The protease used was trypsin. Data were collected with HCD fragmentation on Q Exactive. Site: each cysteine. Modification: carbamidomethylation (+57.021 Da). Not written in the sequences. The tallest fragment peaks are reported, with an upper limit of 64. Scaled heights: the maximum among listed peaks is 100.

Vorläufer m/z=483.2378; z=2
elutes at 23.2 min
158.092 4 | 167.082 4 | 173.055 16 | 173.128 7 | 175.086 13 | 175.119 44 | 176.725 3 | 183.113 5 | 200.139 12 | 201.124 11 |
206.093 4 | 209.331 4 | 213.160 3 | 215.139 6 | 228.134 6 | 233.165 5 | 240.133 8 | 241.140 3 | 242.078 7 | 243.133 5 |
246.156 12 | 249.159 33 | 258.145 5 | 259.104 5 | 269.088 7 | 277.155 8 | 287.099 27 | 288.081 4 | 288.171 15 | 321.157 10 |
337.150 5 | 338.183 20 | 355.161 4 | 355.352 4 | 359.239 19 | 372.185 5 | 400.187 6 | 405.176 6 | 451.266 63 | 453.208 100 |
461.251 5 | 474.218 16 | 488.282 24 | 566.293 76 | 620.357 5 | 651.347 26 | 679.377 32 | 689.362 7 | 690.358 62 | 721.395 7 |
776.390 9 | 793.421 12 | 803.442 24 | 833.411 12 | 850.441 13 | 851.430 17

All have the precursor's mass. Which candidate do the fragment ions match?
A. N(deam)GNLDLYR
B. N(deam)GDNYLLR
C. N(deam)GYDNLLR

Result: A, N(deam)GNLDLYR.

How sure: 0.99
Marked peaks:
  175.119 y1
  338.183 y2
  451.266 y3
  566.293 y4
  679.377 y5
  793.421 y6
  850.441 y7
  173.055 b2
  287.099 b3
  400.187 b4
  158.092 y1-NH3
  321.157 y2-NH3
  776.390 y6-NH3
  833.411 y7-NH3
  269.088 b3-H2O
  259.104 a3
  372.185 a4
  200.139 internal NL-CO
  228.134 internal NL
  249.159 internal LY-CO
  277.155 internal LY